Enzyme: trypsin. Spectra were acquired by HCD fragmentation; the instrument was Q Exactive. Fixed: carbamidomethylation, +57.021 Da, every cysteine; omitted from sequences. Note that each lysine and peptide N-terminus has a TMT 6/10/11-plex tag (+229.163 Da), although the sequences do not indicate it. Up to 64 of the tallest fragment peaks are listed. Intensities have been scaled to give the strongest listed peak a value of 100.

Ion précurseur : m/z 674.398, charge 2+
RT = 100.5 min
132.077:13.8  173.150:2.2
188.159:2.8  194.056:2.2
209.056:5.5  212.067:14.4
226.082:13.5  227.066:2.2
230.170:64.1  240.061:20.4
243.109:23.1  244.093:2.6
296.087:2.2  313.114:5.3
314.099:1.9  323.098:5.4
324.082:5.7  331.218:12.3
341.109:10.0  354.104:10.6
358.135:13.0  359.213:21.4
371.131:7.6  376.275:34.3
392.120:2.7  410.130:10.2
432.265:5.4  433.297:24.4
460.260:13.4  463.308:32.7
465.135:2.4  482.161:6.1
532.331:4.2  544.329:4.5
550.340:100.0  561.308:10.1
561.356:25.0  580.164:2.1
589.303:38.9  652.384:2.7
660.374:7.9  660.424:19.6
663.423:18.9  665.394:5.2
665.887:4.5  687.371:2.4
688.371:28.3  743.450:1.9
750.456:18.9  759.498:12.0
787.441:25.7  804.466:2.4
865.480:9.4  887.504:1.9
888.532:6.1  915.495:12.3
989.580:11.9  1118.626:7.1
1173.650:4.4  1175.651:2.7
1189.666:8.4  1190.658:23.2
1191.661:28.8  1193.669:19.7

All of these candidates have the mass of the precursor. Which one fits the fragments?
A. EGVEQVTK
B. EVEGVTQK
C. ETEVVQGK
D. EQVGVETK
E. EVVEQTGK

C; ETEVVQGK.

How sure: 99%
Assigned peaks: cleaved tag 230.17, a1 331.22, b1 359.21, y1 376.28, a2 432.27, y2 433.30, b2 460.26, y3-NH3 544.33, a3 561.31, y3 561.36, b3 589.30, a4 660.37, y4 660.42, parent-H2O++ 665.39, parent-NH3++ 665.89, b4 688.37, y5 759.50, b5 787.44, a6 887.50, y6 888.53, b6 915.50, y7 989.58